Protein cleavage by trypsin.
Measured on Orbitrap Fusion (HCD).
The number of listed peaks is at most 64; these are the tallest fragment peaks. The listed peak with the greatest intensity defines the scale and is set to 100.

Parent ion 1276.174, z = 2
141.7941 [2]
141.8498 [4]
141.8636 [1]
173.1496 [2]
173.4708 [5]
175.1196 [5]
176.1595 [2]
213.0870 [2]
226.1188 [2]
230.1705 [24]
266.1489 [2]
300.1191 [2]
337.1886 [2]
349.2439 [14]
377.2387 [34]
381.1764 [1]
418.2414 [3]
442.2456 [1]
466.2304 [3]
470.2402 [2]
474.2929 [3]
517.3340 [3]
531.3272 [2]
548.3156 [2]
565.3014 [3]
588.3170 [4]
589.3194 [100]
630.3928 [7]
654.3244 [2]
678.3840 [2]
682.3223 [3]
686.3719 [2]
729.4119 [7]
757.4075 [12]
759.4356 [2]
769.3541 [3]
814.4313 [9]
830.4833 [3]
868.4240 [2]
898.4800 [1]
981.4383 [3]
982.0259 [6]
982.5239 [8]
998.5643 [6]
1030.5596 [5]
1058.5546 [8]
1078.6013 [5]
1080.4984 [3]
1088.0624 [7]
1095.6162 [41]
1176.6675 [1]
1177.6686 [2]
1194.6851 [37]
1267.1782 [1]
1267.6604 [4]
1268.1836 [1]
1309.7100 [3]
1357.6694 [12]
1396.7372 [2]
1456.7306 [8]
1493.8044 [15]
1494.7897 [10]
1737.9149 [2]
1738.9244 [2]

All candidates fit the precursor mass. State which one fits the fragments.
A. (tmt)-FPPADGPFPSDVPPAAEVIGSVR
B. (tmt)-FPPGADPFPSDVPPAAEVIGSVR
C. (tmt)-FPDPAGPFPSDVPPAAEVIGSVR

The answer is C, (tmt)-FPDPAGPFPSDVPPAAEVIGSVR.

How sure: near certain, 99%
Peak labels: y1+ at 175.12, y4+ at 418.24, y5+ at 531.33, y6+ at 630.39, y7+ at 759.44, y8+ at 830.48, y10+ at 998.56, y11+ at 1095.62, y11++ at 548.32, y12+ at 1194.69, y13+ at 1309.71, y14+ at 1396.74, y15+ at 1493.80, y17+ at 1737.91, y20++ at 982.03, y22++ at 1088.06, b1+ at 377.24, b2+ at 474.29, b3+ at 589.32, b4+ at 686.37, b5+ at 757.41, b6+ at 814.43, b8+ at 1058.55, b11+ at 1357.67, b12+ at 1456.73, y11-NH3+ at 1078.60, y12-H2O+ at 1176.67, y12-NH3+ at 1177.67, a1+ at 349.24, a5+ at 729.41, a8+ at 1030.56, p-H2O++ at 1267.18, p-NH3++ at 1267.66, int. PD at 213.09, int. PAG at 226.12, int. PPA at 266.15, int. PSD at 300.12, int. PPAA at 337.19, int. PDPA at 381.18, int. PPAAE at 466.23, int. PAGPF at 470.24, int. PPAAEV at 565.30, whole tag at 230.17, y20++ 13C at 982.52, y17+ 13C at 1738.92